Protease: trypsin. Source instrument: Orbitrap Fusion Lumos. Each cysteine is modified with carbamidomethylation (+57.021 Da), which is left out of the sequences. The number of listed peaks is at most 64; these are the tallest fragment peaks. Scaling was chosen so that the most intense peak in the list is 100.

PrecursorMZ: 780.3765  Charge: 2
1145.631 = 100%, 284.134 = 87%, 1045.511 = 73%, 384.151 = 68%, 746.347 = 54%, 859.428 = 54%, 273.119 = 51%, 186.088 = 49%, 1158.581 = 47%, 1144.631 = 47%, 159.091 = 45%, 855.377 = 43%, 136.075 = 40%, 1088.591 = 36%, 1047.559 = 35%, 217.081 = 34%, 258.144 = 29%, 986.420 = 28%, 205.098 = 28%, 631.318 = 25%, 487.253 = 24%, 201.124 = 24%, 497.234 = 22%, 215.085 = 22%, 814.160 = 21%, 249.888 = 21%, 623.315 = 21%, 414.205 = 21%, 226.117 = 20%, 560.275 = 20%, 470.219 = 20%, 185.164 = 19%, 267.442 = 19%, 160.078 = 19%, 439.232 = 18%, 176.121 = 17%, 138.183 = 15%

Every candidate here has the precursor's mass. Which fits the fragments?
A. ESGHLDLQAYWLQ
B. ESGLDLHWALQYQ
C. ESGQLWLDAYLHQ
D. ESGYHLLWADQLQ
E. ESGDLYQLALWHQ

Select C (ESGQLWLDAYLHQ).

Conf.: confident
Matched peaks: 284.134 -> y2, 1045.511 -> y8, 384.151 -> b4-H2O, 746.347 -> y6, 859.428 -> y7, 273.119 -> int. SGQ, 186.088 -> int. GQ, 1158.581 -> y9, 159.091 -> immonium W, 136.075 -> immonium Y, 217.081 -> b2, 631.318 -> y5, 497.234 -> b5-H2O, 560.275 -> y4